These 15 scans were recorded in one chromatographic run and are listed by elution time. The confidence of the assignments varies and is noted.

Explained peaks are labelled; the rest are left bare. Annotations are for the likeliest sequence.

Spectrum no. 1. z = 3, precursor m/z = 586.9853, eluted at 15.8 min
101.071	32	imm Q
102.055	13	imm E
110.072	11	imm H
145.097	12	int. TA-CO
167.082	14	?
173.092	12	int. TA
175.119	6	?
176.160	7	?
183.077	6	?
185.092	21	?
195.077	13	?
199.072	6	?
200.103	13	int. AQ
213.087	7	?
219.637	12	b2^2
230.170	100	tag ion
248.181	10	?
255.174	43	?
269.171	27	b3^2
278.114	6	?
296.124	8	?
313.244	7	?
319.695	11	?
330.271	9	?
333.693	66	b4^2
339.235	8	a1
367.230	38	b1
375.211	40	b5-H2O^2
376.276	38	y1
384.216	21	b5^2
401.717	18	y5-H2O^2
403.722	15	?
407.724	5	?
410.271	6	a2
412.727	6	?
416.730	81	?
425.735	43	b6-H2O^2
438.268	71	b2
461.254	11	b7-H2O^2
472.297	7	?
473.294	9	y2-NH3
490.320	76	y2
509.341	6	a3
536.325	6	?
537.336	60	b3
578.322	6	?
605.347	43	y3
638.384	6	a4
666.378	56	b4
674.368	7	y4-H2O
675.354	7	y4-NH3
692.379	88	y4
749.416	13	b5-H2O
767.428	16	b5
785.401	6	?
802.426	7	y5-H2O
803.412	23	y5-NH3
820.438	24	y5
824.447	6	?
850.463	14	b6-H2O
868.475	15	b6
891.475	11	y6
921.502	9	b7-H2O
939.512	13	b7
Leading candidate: [TMT6plex]-HAVETTAQSDNK[TMT6plex]
P(correct): 0.99
Other possibilities: nothing close
PTMs: a TMT 6/10/11-plex tag on the N-terminus and a TMT 6/10/11-plex tag on K12; Taxon: Oreochromis niloticus; Neutral mass: 1757.934 Da

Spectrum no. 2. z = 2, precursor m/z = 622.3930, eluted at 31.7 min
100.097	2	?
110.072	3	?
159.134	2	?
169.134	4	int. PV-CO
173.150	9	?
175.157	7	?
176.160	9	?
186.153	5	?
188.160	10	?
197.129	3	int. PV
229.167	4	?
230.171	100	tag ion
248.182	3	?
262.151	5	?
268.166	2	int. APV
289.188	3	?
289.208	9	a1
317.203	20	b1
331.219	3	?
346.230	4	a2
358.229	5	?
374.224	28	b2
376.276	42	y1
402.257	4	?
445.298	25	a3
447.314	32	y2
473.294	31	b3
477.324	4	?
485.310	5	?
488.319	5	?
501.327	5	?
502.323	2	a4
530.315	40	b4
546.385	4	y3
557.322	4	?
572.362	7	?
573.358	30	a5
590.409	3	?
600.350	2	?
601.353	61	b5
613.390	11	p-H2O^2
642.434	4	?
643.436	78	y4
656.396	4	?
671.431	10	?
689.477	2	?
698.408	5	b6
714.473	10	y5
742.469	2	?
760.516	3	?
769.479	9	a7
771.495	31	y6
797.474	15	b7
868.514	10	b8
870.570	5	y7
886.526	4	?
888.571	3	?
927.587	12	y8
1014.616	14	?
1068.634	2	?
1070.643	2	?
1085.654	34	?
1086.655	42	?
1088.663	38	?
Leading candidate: [TMT6plex]-SGVGAPVAK[TMT6plex]
P(correct): 0.99
Other possibilities: nothing close
PTMs: a TMT 6/10/11-plex tag on the N-terminus and a TMT 6/10/11-plex tag on K9; Taxon: Oreochromis niloticus; Neutral mass: 1242.771 Da

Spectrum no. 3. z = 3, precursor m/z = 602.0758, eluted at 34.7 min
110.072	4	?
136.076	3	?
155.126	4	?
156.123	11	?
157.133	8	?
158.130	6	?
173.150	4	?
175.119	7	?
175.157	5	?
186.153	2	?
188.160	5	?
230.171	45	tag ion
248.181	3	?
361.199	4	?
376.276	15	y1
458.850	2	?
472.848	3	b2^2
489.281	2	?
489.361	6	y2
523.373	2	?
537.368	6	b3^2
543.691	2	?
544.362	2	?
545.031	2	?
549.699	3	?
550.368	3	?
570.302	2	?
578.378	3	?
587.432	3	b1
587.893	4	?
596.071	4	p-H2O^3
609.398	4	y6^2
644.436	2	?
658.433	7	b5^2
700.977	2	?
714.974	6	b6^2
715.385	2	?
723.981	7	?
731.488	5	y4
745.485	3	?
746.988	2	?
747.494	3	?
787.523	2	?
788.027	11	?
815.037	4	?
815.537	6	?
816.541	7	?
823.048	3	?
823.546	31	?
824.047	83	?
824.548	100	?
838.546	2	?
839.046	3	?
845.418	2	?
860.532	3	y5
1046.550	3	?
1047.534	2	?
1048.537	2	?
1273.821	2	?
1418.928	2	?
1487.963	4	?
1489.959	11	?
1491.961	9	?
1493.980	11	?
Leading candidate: [TMT6plex]-K[TMT6plex]K[TMT6plex]EELLK[TMT6plex]
P(correct): 0.80
Other possibilities: something else, 0.20
Neutral mass: 1803.206 Da

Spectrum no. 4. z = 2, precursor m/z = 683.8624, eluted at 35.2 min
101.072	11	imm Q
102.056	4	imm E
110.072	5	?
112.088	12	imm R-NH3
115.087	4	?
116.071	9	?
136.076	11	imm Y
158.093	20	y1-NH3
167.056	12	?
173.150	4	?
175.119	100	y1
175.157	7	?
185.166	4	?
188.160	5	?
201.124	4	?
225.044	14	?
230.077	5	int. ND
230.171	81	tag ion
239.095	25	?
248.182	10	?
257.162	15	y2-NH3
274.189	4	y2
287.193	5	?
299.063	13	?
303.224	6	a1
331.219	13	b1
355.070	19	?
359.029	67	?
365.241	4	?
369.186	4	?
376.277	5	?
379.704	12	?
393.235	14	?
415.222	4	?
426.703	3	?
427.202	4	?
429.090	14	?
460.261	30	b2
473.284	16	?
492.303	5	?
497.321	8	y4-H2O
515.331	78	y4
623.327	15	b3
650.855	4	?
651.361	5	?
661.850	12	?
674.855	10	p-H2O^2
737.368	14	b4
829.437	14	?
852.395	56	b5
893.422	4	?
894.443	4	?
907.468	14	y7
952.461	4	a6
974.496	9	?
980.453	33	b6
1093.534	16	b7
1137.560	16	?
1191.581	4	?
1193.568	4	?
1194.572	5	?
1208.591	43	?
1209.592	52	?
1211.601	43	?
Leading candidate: [TMT6plex]-TEYNDQLVR
P(correct): 0.99
Other possibilities: nothing close
PTMs: a TMT 6/10/11-plex tag on the N-terminus; Taxon: Oreochromis niloticus; Neutral mass: 1365.710 Da

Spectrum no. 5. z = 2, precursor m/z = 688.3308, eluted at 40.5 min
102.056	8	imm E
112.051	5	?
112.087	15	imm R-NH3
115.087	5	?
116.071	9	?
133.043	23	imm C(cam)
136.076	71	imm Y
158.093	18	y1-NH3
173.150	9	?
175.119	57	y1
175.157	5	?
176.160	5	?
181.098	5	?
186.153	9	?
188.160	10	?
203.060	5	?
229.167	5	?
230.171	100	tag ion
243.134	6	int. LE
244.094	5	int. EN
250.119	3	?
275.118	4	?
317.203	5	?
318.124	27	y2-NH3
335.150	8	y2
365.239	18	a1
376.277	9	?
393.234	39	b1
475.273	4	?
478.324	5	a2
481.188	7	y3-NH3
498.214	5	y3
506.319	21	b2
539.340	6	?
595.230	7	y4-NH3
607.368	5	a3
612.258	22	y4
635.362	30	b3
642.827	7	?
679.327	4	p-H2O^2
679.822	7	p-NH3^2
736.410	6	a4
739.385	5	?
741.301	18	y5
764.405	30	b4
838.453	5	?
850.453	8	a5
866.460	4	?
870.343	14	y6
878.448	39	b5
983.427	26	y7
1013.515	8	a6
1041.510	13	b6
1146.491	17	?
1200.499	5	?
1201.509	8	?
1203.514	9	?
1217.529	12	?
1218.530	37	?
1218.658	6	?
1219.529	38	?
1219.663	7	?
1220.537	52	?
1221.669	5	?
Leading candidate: [TMT6plex]-YLEENYC[Carbamidomethyl]R
P(correct): 0.99
Other possibilities: nothing close
PTMs: a TMT 6/10/11-plex tag on the N-terminus and carbamidomethylation on C7; Neutral mass: 1374.647 Da

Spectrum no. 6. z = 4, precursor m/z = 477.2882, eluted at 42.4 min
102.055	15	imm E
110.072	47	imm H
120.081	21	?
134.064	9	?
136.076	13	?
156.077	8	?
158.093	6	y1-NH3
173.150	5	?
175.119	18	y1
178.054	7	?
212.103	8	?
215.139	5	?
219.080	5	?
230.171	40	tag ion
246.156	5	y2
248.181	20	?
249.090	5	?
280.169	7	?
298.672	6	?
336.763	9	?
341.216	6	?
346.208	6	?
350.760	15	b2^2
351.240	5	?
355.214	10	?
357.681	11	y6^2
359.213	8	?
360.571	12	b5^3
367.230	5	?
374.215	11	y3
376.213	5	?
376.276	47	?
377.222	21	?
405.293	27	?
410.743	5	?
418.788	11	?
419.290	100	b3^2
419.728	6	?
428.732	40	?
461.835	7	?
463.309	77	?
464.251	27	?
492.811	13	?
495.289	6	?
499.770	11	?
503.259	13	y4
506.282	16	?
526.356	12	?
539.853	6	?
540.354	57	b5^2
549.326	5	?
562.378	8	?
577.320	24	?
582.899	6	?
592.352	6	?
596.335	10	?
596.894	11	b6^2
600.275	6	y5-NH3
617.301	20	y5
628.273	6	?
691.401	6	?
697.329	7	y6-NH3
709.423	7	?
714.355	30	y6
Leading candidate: [TMT6plex]-K[TMT6plex]IHIELPNEQAR
P(correct): 0.99
Other possibilities: nothing close
PTMs: a TMT 6/10/11-plex tag on the N-terminus and a TMT 6/10/11-plex tag on K1; Taxon: Oreochromis niloticus; Neutral mass: 1905.124 Da
Probable co-eluting peptide: [TMT6plex]-HGATIM[Oxidation]AAVGDAVSK[TMT6plex], charge 4, m/z 476.27; its peaks: y1 376.276, y2 463.309, b3 495.289, y3 562.378, b4 596.335, b5 709.423

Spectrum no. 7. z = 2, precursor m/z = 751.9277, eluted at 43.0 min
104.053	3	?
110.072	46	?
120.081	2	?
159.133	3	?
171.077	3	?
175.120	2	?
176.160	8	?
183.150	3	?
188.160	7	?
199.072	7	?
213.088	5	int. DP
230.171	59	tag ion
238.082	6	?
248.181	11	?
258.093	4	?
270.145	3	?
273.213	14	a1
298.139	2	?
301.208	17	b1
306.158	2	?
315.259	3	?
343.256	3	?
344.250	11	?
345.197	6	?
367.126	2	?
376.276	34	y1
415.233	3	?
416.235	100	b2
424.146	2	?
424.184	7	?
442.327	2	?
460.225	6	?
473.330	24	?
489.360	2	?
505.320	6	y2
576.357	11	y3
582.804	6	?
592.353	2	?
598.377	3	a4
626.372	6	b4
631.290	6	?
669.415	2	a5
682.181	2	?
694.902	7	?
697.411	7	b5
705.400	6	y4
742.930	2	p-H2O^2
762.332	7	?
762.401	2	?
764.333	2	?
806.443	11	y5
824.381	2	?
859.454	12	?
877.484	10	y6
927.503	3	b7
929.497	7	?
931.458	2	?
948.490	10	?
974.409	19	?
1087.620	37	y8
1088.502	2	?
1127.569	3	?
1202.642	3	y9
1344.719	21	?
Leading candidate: [TMT6plex]-ADPLATEAEK[TMT6plex]
P(correct): 0.99
Other possibilities: nothing close
PTMs: a TMT 6/10/11-plex tag on the N-terminus and a TMT 6/10/11-plex tag on K10; Taxon: Oreochromis niloticus; Neutral mass: 1501.841 Da
Probable co-eluting peptide: [TMT6plex]-DDGNMPDIPAHPC[Carbamidomethyl]EPK[TMT6plex], charge 3, m/z 751.04; its peaks: b2 460.225, y2 473.330, b4 631.290, b5 762.332, y4 762.401, y5 859.454, b7 974.409

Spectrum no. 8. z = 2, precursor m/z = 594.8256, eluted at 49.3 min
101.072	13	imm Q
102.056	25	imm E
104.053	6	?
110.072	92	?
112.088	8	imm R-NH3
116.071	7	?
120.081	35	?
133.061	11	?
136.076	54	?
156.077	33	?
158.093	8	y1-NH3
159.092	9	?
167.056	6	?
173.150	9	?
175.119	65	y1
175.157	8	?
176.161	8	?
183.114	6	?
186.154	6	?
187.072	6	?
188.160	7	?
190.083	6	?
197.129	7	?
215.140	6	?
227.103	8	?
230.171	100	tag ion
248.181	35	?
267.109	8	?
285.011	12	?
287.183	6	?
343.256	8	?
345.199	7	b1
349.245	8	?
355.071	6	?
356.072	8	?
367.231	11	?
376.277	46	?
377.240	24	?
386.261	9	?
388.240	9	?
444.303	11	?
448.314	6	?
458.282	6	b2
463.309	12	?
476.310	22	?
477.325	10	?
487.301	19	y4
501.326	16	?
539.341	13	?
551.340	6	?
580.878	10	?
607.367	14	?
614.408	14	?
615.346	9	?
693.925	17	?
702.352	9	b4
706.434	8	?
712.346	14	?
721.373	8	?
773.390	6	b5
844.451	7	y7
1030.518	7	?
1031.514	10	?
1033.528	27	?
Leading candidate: [TMT6plex]-DLEDALQR
P(correct): 0.90
Other possibilities: nothing close
PTMs: a TMT 6/10/11-plex tag on the N-terminus; Neutral mass: 1187.637 Da

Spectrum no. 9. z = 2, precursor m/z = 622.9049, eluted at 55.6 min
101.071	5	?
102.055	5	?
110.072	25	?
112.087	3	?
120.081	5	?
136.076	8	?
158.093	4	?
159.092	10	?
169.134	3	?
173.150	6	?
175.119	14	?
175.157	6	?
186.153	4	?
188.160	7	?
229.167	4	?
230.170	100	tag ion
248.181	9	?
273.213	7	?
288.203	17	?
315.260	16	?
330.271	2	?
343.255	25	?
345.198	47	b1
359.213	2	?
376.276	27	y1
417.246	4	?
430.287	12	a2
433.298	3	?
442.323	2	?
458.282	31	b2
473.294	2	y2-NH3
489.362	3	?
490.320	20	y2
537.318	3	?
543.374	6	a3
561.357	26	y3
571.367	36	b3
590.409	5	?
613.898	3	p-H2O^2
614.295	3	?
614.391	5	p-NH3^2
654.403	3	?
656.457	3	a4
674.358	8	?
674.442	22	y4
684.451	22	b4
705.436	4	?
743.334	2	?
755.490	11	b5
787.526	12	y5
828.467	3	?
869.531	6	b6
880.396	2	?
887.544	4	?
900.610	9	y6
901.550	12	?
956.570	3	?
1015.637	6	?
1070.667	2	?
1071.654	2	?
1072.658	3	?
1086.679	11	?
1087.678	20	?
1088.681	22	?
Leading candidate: [TMT6plex]-DLLLANK[TMT6plex]
P(correct): 0.98
Other possibilities: nothing close
PTMs: a TMT 6/10/11-plex tag on the N-terminus and a TMT 6/10/11-plex tag on K7; Taxon: Oreochromis niloticus; Neutral mass: 1243.795 Da

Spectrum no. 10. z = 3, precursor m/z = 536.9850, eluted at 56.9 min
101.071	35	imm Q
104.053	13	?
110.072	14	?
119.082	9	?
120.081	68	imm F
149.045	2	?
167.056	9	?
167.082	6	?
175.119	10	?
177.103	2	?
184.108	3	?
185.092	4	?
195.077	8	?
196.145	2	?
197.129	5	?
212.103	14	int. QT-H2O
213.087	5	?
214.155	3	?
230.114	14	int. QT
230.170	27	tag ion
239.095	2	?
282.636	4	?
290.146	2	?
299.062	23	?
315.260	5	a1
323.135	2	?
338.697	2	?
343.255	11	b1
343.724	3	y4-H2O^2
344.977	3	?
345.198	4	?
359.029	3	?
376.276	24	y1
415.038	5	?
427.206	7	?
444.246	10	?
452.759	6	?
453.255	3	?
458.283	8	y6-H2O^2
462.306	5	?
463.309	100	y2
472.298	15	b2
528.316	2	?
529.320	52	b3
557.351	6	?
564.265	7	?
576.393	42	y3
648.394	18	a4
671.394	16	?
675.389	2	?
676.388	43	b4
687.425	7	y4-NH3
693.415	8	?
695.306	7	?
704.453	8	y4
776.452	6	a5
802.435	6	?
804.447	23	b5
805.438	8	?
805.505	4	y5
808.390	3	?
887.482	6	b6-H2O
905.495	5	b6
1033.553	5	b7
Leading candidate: [TMT6plex]-IEGFQTQISK[TMT6plex]
P(correct): 0.99
Other possibilities: nothing close
PTMs: a TMT 6/10/11-plex tag on the N-terminus and a TMT 6/10/11-plex tag on K10; Taxon: Oreochromis niloticus; Neutral mass: 1607.933 Da

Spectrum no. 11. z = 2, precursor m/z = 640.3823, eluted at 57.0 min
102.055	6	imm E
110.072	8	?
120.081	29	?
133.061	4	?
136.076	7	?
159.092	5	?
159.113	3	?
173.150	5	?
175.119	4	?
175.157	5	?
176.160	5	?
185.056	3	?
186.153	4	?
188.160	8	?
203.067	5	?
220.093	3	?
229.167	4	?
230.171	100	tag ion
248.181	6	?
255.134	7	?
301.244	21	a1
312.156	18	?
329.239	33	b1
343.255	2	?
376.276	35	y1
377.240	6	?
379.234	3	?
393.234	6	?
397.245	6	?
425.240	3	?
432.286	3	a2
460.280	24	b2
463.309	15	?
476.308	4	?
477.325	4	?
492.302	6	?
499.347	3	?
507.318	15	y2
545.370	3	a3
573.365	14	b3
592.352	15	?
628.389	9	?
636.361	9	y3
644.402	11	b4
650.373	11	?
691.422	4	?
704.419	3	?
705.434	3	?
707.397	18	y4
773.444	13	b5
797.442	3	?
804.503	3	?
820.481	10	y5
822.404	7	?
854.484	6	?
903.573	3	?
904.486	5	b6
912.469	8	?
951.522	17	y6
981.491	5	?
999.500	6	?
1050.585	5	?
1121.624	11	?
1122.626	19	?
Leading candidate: [TMT6plex]-VMLAEMK[TMT6plex]
P(correct): 0.99
Other possibilities: nothing close
PTMs: a TMT 6/10/11-plex tag on the N-terminus and a TMT 6/10/11-plex tag on K7; Neutral mass: 1278.750 Da

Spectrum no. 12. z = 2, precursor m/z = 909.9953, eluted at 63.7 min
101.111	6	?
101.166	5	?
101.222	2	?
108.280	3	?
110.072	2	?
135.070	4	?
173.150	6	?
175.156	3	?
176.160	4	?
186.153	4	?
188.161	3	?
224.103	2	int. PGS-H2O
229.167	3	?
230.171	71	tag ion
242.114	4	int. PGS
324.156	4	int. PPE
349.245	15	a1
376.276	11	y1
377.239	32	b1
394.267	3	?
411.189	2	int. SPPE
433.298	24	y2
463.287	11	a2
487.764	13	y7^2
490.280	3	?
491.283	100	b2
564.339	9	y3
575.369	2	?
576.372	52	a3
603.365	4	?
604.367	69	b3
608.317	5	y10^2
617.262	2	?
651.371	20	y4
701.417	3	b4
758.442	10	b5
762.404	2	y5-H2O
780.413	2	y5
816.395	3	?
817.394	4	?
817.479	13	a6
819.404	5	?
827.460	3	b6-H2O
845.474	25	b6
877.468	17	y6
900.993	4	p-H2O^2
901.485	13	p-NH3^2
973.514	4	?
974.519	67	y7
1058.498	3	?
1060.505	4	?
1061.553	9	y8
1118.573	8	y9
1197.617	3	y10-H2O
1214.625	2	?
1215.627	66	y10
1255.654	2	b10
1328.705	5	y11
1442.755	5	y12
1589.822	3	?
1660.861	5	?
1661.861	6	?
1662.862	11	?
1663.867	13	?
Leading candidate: [TMT6plex]-FNLPGSPPESMGK[TMT6plex]
P(correct): 0.99
Other possibilities: nothing close
PTMs: a TMT 6/10/11-plex tag on the N-terminus and a TMT 6/10/11-plex tag on K13; Taxon: Oreochromis niloticus; Neutral mass: 1817.976 Da

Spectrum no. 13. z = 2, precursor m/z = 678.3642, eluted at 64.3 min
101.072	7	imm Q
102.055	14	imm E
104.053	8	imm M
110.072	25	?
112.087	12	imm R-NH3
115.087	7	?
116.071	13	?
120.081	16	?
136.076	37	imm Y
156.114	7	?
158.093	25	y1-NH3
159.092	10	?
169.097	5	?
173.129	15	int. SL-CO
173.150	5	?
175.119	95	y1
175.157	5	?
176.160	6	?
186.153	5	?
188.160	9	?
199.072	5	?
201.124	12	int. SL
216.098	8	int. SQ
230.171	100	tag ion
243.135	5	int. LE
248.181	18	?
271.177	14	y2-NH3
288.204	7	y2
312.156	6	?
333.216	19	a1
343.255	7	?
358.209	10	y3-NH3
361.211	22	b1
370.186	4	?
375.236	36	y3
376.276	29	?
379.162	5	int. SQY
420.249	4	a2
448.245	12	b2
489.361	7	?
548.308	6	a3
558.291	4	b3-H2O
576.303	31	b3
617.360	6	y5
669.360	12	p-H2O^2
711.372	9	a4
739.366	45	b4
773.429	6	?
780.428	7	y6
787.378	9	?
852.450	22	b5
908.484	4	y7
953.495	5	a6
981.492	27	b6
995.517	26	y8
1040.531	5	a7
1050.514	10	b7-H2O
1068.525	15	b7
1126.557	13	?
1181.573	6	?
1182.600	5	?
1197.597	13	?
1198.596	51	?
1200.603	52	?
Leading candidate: [TMT6plex]-MSQYLESLR
P(correct): 0.99
Other possibilities: nothing close
PTMs: a TMT 6/10/11-plex tag on the N-terminus; Taxon: Oreochromis niloticus; Neutral mass: 1354.714 Da

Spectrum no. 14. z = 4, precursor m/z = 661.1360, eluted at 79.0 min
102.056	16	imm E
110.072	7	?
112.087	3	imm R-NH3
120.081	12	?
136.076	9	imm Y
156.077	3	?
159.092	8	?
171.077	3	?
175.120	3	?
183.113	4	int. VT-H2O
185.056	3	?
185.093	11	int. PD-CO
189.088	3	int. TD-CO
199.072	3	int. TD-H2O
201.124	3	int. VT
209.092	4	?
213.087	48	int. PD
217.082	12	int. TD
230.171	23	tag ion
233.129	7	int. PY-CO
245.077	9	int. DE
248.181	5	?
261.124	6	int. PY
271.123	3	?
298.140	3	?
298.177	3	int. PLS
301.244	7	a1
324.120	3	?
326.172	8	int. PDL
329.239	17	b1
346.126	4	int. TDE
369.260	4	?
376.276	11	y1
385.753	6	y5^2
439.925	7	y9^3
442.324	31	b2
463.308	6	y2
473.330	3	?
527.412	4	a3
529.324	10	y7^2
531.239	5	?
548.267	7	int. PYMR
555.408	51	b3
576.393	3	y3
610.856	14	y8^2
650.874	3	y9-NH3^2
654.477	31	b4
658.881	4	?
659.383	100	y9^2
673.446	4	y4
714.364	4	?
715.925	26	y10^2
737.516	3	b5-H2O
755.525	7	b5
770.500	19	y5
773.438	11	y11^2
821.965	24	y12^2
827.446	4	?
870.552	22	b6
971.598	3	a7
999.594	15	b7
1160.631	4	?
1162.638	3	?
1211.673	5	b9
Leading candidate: [TMT6plex]-VLIVTDEPDLPYMRPPLSK[TMT6plex]
P(correct): 0.99
Other possibilities: nothing close
PTMs: a TMT 6/10/11-plex tag on the N-terminus and a TMT 6/10/11-plex tag on K19; Taxon: Oreochromis niloticus; Neutral mass: 2640.515 Da

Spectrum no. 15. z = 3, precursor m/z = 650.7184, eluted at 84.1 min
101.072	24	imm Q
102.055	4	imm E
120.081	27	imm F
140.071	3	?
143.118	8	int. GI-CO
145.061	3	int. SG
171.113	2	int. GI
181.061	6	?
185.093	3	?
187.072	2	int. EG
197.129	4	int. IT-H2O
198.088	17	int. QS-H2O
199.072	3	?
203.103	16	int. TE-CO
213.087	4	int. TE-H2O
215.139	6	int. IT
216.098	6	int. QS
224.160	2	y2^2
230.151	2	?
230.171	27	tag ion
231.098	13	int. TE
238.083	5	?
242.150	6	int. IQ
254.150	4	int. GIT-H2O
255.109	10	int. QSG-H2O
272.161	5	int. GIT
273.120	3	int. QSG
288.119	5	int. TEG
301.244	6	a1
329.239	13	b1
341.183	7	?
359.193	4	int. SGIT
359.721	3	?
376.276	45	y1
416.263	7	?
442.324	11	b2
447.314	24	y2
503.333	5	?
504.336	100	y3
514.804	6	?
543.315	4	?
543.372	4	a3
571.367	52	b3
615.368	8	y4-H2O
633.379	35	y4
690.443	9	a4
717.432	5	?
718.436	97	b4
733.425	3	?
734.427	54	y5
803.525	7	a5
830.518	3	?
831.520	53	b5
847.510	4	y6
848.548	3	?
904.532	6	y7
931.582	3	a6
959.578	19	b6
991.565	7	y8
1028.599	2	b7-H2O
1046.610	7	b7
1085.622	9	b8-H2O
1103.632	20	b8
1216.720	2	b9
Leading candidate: [TMT6plex]-VLEFIQSGITEGAK[TMT6plex]
P(correct): 0.99
Other possibilities: nothing close
PTMs: a TMT 6/10/11-plex tag on the N-terminus and a TMT 6/10/11-plex tag on K14; Neutral mass: 1949.133 Da

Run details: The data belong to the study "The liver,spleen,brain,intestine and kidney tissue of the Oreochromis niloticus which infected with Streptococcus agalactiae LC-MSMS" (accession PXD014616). Sample species: Oreochromis niloticus niloticus. Nile tilapia were infected with a virulent Streptococcus agalactiae strain (HN016) or its attenuated passage-derived strain (YM001), alongside uninfected controls, to study how the pathogen causes acute meningitis. Host tissues were analysed by TMT-labelled quantitative proteomics with high-pH peptide fractionation. Recorded for this sample: fraction: 5. Proteolysis: trypsin. Instrument: Q Exactive (fragmentation by HCD).